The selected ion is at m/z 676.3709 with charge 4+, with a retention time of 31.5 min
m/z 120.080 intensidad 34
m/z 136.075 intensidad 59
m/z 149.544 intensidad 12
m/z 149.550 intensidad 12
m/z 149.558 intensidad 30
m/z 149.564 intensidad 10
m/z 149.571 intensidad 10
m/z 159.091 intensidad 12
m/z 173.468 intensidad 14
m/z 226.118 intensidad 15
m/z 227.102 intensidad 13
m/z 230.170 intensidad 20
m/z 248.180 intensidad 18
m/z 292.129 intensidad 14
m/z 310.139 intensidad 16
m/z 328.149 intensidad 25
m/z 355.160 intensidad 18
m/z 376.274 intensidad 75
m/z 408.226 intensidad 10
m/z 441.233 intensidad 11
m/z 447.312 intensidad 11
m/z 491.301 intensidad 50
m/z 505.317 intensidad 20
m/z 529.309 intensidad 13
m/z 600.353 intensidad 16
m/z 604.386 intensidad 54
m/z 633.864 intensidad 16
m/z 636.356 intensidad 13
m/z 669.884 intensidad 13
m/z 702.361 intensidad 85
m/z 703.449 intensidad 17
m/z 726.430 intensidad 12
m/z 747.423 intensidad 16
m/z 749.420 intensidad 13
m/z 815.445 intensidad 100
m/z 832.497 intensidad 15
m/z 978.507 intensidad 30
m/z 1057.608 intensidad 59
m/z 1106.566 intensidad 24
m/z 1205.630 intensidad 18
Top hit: [TMT6plex]-AGGTADLYQVPETLPQEVLDK[TMT6plex] (high)
Formula: C115[13C]8H198N26[15N]2O39
Calculated monoisotopic mass: 2701.4580 Da
Mass error: -1.3 ppm
Matched intensity: 73%
Backbone bonds with an ion: 11 of 20
Protein: Putative cytoplasm protein (CTHT_0055190, G0SBY0)
Location: 30-50
Protein's organism: Chaetomium thermophilum
Observed mass: 2701.454 Da
Explained peaks: 815.445: b7, 702.361: b6, 376.274: y1, 1057.608: y7, 136.075: immonium Y, 604.386: y3, 491.301: y2, 978.507: b8, 328.149: internal-PET, 1106.566: b9, 230.170: cleaved tag, 355.160: internal-PQE, 1205.630: b10, 703.449: y4, 310.139: internal-PET-H2O, 832.497: y5, 226.118: internal-PQ, 292.129: internal-YQ, 529.309: y7^2, 749.420: y11^2, 227.102: internal-PE, 441.233: internal-PETL

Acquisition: Species of origin: Thermochaetoides thermophila. Sample conditions: strain: CGMCC 3.17990; material: mycelium; medium: CCM medium; time: 3 days growth; temperature: 30, 50 and 55 °C mixed in one TMT set; fraction: 12. Enzyme used for proteolysis: trypsin. The fragmentation method was HCD, and the measurements were made on Q Exactive Plus.